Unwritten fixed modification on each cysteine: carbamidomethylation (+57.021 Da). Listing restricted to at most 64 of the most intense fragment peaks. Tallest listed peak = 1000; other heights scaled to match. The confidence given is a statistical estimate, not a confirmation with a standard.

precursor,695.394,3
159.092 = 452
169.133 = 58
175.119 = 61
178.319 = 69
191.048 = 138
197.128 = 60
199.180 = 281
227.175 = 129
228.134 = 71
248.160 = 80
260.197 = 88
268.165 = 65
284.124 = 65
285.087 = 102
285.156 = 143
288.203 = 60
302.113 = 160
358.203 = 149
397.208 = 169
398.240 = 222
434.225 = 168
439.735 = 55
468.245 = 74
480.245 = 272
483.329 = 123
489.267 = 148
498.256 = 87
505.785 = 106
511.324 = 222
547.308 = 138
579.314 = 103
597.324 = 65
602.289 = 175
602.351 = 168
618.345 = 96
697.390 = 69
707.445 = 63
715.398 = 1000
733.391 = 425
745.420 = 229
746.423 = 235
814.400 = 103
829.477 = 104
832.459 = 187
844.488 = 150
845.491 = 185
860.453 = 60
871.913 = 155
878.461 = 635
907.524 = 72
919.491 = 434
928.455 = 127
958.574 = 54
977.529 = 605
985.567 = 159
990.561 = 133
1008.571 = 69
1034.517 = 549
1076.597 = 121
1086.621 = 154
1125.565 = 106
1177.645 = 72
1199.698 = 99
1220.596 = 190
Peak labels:
ion	m/z
y2	248.160
y4	434.225
y5	547.308
y6	618.345
y7	715.398
y7²⁺	358.203
y8	878.461
y8²⁺	439.735
y9	977.529
y9²⁺	489.267
y10	1076.597
y11	1177.645
b2	227.175
b4	398.240
b5	511.324
b7	707.445
b9	907.524
b10	1008.571
y7-H2O	697.390
y8-H2O	860.453
b10-H2O	990.561
a2	199.180
a5	483.329
int(PV-CO)	169.133
int(PV)	197.128
int(IN)	228.134
int(GIP)	268.165
int(ING)	285.156
int(PVAE)	397.208
int(PAIGE)	468.245
int(PVAET)	498.256
int(PVAETV)	597.324
ID: LINGIPVAETVVYPAIGETK (prob. 98%)
PTMs: none; Theoretical neutral mass: 2083.1565 Da; Backbone bonds with an ion: 13 of 19; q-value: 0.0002; Order taken from the database: N3-G4, P6-V7, A8-E9, G17-E18, T19-K20
Probable co-eluting peptide: GLWDSVMINDLK (2+, m/z 695.86): y2 260.197, y5 602.351, y6 733.391, y7 832.459, y8 919.491, y9 1034.517, y10 1220.596

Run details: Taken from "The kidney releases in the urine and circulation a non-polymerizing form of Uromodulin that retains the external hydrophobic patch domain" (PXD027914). Conditions of this sample: organism: Homo sapiens; method: Orbitrap Fusion Lumos, trypsin digest, EThcD. Protease: trypsin. The fragments were produced by HCD.